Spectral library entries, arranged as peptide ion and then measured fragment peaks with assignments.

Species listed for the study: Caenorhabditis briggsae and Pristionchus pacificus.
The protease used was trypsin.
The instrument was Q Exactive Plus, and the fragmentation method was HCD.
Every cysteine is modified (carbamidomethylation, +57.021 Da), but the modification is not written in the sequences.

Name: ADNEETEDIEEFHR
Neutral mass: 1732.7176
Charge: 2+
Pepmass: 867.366
peak_mz;Relative;label
119.389;29;
130.617;41;
141.065;36;
159.076;47;a2+
175.119;386;y1+
187.071;121;b2+
216.098;78;int(NE-CO)
226.083;76;int(NE-H2O)
230.076;60;int(DN)
231.096;28;int(ET)
244.093;319;int(NE)
259.092;48;int(EE)
301.115;266;b3+
312.178;386;y2+
342.091;37;
342.128;38;
355.124;34;int(NEE-H2O)
356.107;43;
359.117;65;int(DNE)
367.124;37;
373.136;167;int(NEE)
384.150;37;
385.132;57;
387.114;43;
395.117;45;
402.163;131;a4+
412.144;61;b4-H2O+
413.130;117;b4-NH3+
430.158;323;b4+
431.154;63;
459.247;368;y3+
460.245;70;
474.179;35;
488.163;34;int(DNEE)
496.164;51;
514.179;80;
524.158;72;
531.200;32;
541.182;66;
542.172;101;b5-NH3+
559.200;201;b5+
588.288;373;y4+
607.196;27;
625.207;72;
642.231;47;b6-H2O+
643.216;67;b6-NH3+
643.780;48;y10-H2O++
652.787;43;y10++
660.247;75;b6+
699.299;53;
699.793;61;
708.300;49;
708.800;61;y11-NH3++
717.329;664;y5+
717.820;74;
754.251;34;
756.314;54;
765.318;58;
765.821;68;y12-NH3++
771.275;36;b7-H2O+
774.335;197;y12++
775.324;65;
789.286;39;b7+
811.407;157;
819.328;32;
822.835;39;y13-H2O++
828.328;51;
830.415;389;y6+
831.849;75;y13++
836.834;45;
837.327;113;
841.332;33;
849.354;34;
849.852;118;
858.361;312;precursor-H2O++
858.706;27;
859.849;66;
886.296;48;
887.286;34;b8-NH3+
904.313;110;b8+
928.412;36;y7-NH3+
945.443;583;y7+
947.432;50;
999.391;28;b9-H2O+
1000.385;32;b9-H2O+ iso1
1017.400;51;b9+
1056.464;62;
1074.268;36;
1074.487;560;y8+
1076.475;64;
1157.514;49;y9-H2O+
1175.534;999;y9+
1178.521;31;
1286.567;110;y10-H2O+
1287.554;80;y10-NH3+
1304.575;534;y10+
1415.594;31;
1433.624;119;y11+
1435.613;28;
1559.574;52;
END
Match probability: 99%

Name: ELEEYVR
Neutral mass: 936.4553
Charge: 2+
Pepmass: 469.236
peak_mz;Relative;label
70.066;170;
72.082;999;Imm-V
72.086;31;
74.061;115;
77.256;29;
77.260;39;
84.045;232;Imm-E-H2O
84.082;93;
86.097;750;Imm-L/I
87.056;51;
96.469;62;
101.072;33;
102.055;711;a1+
110.072;62;
112.088;23;Imm-R-NH3
120.081;59;
127.087;31;
129.066;43;
129.102;146;
130.050;45;
130.065;51;
130.086;63;
132.081;45;
133.061;167;
136.076;261;Imm-Y
138.055;130;
141.066;48;
143.118;41;
147.113;125;
155.082;53;
159.078;28;
159.092;135;
170.060;107;
171.113;36;
171.149;496;
173.056;111;
175.119;566;y1+
178.053;34;
190.082;111;
197.110;37;
197.129;973;
199.145;100;
202.053;83;
213.087;50;
215.139;719;a2+
219.080;203;
219.130;27;
223.108;238;
225.123;357;b2-H2O+
227.101;28;
233.132;30;
235.144;48;
241.083;161;int(EE-H2O)
243.134;146;b2+
251.103;42;
257.160;41;y2-NH3+
259.093;168;int(EE)
274.188;362;y2+
283.141;115;
285.087;38;
291.130;47;
302.113;25;
318.147;26;
326.171;38;
332.163;44;
339.166;39;y5-H2O++
345.490;25;
354.166;114;b3-H2O+
368.035;25;
373.208;104;
396.225;24;
404.147;36;
420.226;23;y3-NH3+
437.195;24;
437.251;491;y3+
438.732;25;
454.204;25;
461.202;130;
474.254;37;
483.209;43;b4-H2O+
489.304;42;
495.280;38;
548.281;82;y4-H2O+
566.294;508;y4+
568.791;55;
572.308;94;
595.304;27;
604.311;120;
621.844;38;
626.360;38;
637.319;32;
653.841;29;
659.316;88;
677.325;214;y5-H2O+
686.345;36;
695.336;677;y5+
713.395;75;
752.347;98;
808.413;39;y6+
876.458;97;
END
Match probability: 99%

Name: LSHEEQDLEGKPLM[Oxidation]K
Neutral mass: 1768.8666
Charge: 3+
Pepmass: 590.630
peak_mz;Relative;label
129.103;609;y1-H2O+
130.087;94;y1-NH3+
147.113;174;y1+
173.129;112;a2+
186.124;276;int(GK)
187.144;38;
201.124;147;b2+
210.025;46;
215.140;71;int(LE-CO)
225.099;89;int(SH)
230.150;55;y2-CH4SO+
243.135;72;int(LE)
244.093;33;int(QD)
267.109;63;int(HE)
286.990;53;
294.149;119;y2+
297.156;38;
302.161;48;
320.172;107;b3-H2O+
338.182;175;b3+
345.203;165;y6++
358.178;61;int(PLM[Oxidation])
362.667;36;b6++
376.191;34;
400.721;89;y7-H2O++
409.725;77;y7++
411.669;72;b7-NH3++
420.180;332;b7++
434.269;78;y8-CH4SO++
440.287;212;y4-CH4SO+
454.214;54;
462.726;89;
466.269;317;y8++
467.219;98;
476.722;66;b8++
486.275;43;y4-H2O+
502.592;261;
504.286;629;y4+
518.254;63;
523.925;999;y13+++
531.604;120;
543.292;45;
546.930;86;
552.935;562;y14+++
556.264;34;
562.284;102;
562.787;131;
563.291;144;
569.298;546;precursor-CH4SO+++
578.951;91;
579.293;83;y10-NH3++
579.618;36;
584.628;212;precursor-H2O+++
587.812;37;y10++
596.270;108;b5+
611.243;38;
613.298;42;
625.403;172;y6-CH4SO+
632.378;57;y5+
639.236;189;
643.324;48;y11-H2O++
652.332;95;y11++
671.393;40;
684.855;71;y12-CH4SO++
688.330;57;
689.403;504;y6+
691.402;37;
705.356;34;
707.849;65;y12-H2O++
716.855;286;y12++
724.331;86;b6+
726.266;104;
730.359;46;b13-NH3++
736.435;52;
738.877;43;b13++
752.323;42;
753.393;94;
753.885;50;
754.448;155;y7-CH4SO+
780.388;58;
780.900;40;
785.385;192;y13++
800.434;103;y7-H2O+
812.378;43;
812.891;34;
818.446;362;y7+
819.893;35;y14-H2O++
821.336;91;b7-H2O+
828.899;95;y14++
839.353;753;b7+
881.367;44;
890.383;39;
891.392;49;
924.447;46;a8+
934.432;35;b8-H2O+
952.439;205;b8+
968.398;46;
1046.562;40;y9+
1081.475;128;b9+
1138.507;58;b10+
END
Match probability: 99%

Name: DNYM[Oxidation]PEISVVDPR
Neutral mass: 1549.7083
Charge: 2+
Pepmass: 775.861
peak_mz;Relative;label
110.071;14;
112.388;13;
112.396;30;
112.508;15;
120.081;17;
129.103;18;
136.076;119;Imm-Y
147.113;11;
157.134;12;
166.053;14;
171.076;10;
173.128;10;int(IS-CO)
175.119;31;y1+
185.129;18;
199.180;24;
201.124;10;int(IS)
202.083;15;a2+
215.138;11;
219.112;13;
226.798;12;
227.103;10;int(PE)
227.175;10;
230.078;303;b2+
245.095;10;int(M[Oxidation]P)
272.172;999;y2+
306.109;20;
311.106;104;int(YM[Oxidation])
340.187;17;int(PEI)
348.120;19;
359.205;20;
365.146;47;a3+
375.131;42;b3-H2O+
376.116;26;b3-NH3+
387.200;26;y3+
393.088;11;
393.141;362;b3+
431.157;30;
435.134;16;
436.123;11;
453.142;35;
486.266;18;y4+
505.138;11;
506.276;38;y9++
522.165;26;b4-H2O+
523.151;77;b4-NH3+
540.176;153;b4+
579.796;20;y10++
585.338;23;y5+
611.289;10;
661.329;14;y11++
672.369;102;y6+
696.356;20;
740.381;34;
743.865;24;precursor-CH4SO++
766.875;18;
767.374;33;
767.854;14;
785.454;40;y7+
879.352;18;b7+
887.418;24;
914.500;11;y8+
993.534;14;y9-H2O+
1011.548;659;y9+
1089.559;11;
1094.572;15;
1158.579;53;y10+
1215.558;43;b11-CH4SO+
1365.619;11;
END
Match probability: 99%

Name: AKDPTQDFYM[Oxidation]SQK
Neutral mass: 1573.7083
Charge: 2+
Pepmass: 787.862
peak_mz;Relative;label
129.094;77;
129.102;999;y1-H2O+
130.087;84;y1-NH3+
136.076;99;Imm-Y
138.055;80;
143.081;51;
147.113;142;y1+
149.411;46;
155.081;94;
175.119;126;
200.140;381;b2+
204.086;71;
217.496;52;
228.116;95;
228.136;102;
235.144;94;
240.135;120;
258.145;68;y2-NH3+
263.140;97;
272.124;224;
297.154;93;b3-H2O+
315.166;488;b3+
317.218;123;
357.211;65;
362.203;118;y3+
400.220;115;
481.281;124;
499.287;249;
509.235;59;y4+
564.293;74;
573.264;58;
591.299;47;
598.785;77;y10-CH4SO++
620.861;65;
627.318;55;
628.329;137;
630.786;308;y10++
648.308;56;
652.357;165;
658.318;64;
685.354;78;
688.295;67;y11++
688.798;113;
716.880;84;
746.860;57;
752.001;61;
752.337;109;y12++
755.917;659;
778.389;110;
778.900;395;
779.358;241;precursor-NH3++
819.400;282;
820.392;78;
934.401;86;y7+
947.498;217;
1012.541;150;
1045.442;76;y8-NH3+
1062.448;83;y8+
1076.538;337;
1112.566;64;
1163.500;87;y9+
1175.610;215;
1196.562;177;y10-CH4SO+
1213.544;61;
1260.558;405;y10+
1303.687;60;
1311.595;79;
1375.584;196;y11+
1618.838;63;
END
Match probability: 99%

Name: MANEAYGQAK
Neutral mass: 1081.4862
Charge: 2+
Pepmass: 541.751
peak_mz;Relative;label
75.027;19;
84.081;76;Imm-K-NH3
86.097;69;
87.056;166;Imm-N
88.040;57;
96.464;24;
96.469;35;
97.825;24;
101.071;58;Imm-Q
102.056;45;Imm-E
104.046;40;
104.053;999;Imm-M
104.059;19;
110.072;46;
127.087;33;
129.065;24;
129.102;109;y1-H2O+
130.069;217;
130.086;43;y1-NH3+
130.537;20;
136.076;61;Imm-Y
147.113;117;y1+
149.746;20;
158.063;81;
171.111;21;
175.090;863;a2+
175.119;26;
186.087;72;int(AN)
198.693;23;
199.072;32;
203.068;16;
203.085;572;b2+
210.022;24;
216.098;101;int(NE-CO)
218.150;129;y2+
226.082;72;int(NE-H2O)
228.137;23;
244.093;206;int(NE)
269.882;23;
272.172;28;
297.118;23;int(ANE-H2O)
298.103;47;
315.131;115;int(ANE)
317.129;179;b3+
328.197;27;y3-H2O+
329.180;23;y3-NH3+
341.145;61;
346.211;41;y3+
369.140;64;
388.682;29;
403.182;21;
403.230;298;y4+
420.189;40;int(AYGQ)
422.700;27;
423.684;39;
429.143;38;b4-NH3+
432.200;34;y8-NH3++
440.712;55;y8++
446.171;56;b4+
472.183;30;
481.223;24;
500.184;28;b5-NH3+
501.229;23;
517.210;29;b5+
524.238;28;
532.746;40;precursor-H2O++
533.246;46;precursor-H2O++ iso1
543.367;108;
566.294;412;y5+
637.330;526;y6+
639.335;25;
734.306;36;
748.364;42;y7-H2O+
765.337;26;
766.372;216;y7+
776.357;52;
790.065;22;
845.375;26;
862.416;24;
863.387;81;y8-NH3+
870.900;27;
880.250;43;
880.415;547;y8+
934.431;119;y9-NH3+
951.451;352;y9+
962.427;43;
1104.122;31;
END
Match probability: 99%